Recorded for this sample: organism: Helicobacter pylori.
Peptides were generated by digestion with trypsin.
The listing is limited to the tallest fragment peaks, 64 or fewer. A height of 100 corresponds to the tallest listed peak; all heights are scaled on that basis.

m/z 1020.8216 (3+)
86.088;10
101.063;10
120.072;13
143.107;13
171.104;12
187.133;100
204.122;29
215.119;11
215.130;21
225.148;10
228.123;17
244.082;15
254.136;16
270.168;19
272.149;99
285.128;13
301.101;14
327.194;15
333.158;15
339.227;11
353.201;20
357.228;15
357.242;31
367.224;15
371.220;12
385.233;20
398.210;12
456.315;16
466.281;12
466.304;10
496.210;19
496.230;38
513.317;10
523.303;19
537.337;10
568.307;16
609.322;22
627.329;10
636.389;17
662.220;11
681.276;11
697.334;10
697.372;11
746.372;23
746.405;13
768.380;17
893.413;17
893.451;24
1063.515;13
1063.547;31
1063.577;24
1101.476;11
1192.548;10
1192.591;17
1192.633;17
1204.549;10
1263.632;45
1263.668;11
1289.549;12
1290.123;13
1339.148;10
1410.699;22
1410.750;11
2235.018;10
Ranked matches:
1. TIGLVGLGDQDTYSETFAEGIFHIYE[Carbamidomethyl]K, probability 35%
Precursor neutral mass: 3059.443 Da
Assignments: 496.230 y3 | 609.322 y4 | 746.372 y5 | 893.451 y6 | 1063.547 y8 | 1192.591 y9 | 1263.632 y10 | 1410.699 y11 | 2235.018 y18 | 385.233 b4 | 697.334 y11-NH3²⁺ | 367.224 b4-H2O | 466.304 b5-H2O | 636.389 b7-H2O | 357.242 a4 | 398.210 int. IFH